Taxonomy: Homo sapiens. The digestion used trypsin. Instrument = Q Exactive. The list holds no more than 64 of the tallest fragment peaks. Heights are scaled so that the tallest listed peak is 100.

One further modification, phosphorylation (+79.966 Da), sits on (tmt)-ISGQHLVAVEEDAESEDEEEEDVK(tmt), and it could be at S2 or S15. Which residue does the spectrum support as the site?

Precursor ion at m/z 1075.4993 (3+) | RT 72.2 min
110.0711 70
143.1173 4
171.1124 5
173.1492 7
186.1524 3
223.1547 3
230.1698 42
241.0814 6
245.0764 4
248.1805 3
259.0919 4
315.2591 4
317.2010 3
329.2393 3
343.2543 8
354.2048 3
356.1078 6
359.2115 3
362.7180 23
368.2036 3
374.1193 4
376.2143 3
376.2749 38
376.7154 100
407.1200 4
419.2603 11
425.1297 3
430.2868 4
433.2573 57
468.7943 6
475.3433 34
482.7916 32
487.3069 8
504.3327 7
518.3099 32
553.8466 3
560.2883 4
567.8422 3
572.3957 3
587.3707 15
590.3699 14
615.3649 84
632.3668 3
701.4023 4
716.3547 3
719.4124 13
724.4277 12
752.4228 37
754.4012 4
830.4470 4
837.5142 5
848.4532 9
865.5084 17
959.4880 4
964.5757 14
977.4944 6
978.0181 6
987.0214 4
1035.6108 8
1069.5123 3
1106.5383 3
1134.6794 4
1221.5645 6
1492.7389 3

The modification lies on S15, hence (tmt)-ISGQHLVAVEEDAES(ph)EDEEEEDVK(tmt). The site that agrees with b5^2 at 376.7154, b6^2 at 433.2573 and b4 at 615.3649 is S15 and not S2.

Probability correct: 0.99
Interpreted peaks: 376.2749 [y1] | 475.3433 [y2] | 590.3699 [y3] | 719.4124 [y4] | 848.4532 [y5] | 977.4944 [y6] | 1106.5383 [y7] | 1221.5645 [y8] | 343.2543 [b1] | 430.2868 [b2] | 487.3069 [b3] | 615.3649 [b4] | 752.4228 [b5] | 376.7154 [b5^2] | 865.5084 [b6] | 433.2573 [b6^2] | 964.5757 [b7] | 482.7916 [b7^2] | 1035.6108 [b8] | 518.3099 [b8^2] | 1134.6794 [b9] | 567.8422 [b9^2] | 632.3668 [b10^2] | 754.4012 [b12^2] | 701.4023 [y4-H2O] | 830.4470 [y5-H2O] | 959.4880 [y6-H2O] | 368.2036 [b5-NH3^2] | 315.2591 [a1] | 587.3707 [a4] | 724.4277 [a5] | 837.5142 [a6] | 143.1173 [int(VA-CO)] | 171.1124 [int(VA)] | 241.0814 [int(EE-H2O)] | 245.0764 [int(ED)] | 259.0919 [int(EE)] | 356.1078 [int(EED-H2O)] | 374.1193 [int(EED)] | 110.0711 [imm(H)] | 230.1698 [whole tag]